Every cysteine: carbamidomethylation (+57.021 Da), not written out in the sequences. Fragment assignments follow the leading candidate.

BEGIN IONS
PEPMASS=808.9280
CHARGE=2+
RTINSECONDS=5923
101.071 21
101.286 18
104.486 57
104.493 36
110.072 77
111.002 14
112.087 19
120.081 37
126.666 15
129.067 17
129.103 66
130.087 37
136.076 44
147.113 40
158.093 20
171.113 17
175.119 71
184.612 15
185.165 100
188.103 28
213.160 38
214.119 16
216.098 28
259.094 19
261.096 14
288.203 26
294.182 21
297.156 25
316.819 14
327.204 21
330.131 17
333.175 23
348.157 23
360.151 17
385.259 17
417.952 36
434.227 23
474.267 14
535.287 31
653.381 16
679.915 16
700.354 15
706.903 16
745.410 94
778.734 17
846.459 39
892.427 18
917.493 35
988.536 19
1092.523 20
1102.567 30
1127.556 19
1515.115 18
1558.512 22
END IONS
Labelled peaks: 147.113 y1, 333.175 y3, 434.227 y4, 745.410 y7, 846.459 y8, 917.493 y9, 988.536 y10, 1102.567 y11, 213.160 b2, 327.204 b3, 700.354 b7, 129.103 y1-H2O, 130.087 y1-NH3, 185.165 a2
Candidate sequences:
* IVNTSNAATPLTTADK - secure
Elemental formula: C68H117N19O26
Theoretical neutral mass: 1615.8417 Da
Precursor mass error: -0.2 ppm
Intensity explained: 37%
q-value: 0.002
Peptide ends: one end was not made by the enzyme

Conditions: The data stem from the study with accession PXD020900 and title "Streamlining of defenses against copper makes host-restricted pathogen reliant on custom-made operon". Species of origin: Bordetella bronchiseptica. Proteolysis: trypsin. Spectra from Q Exactive.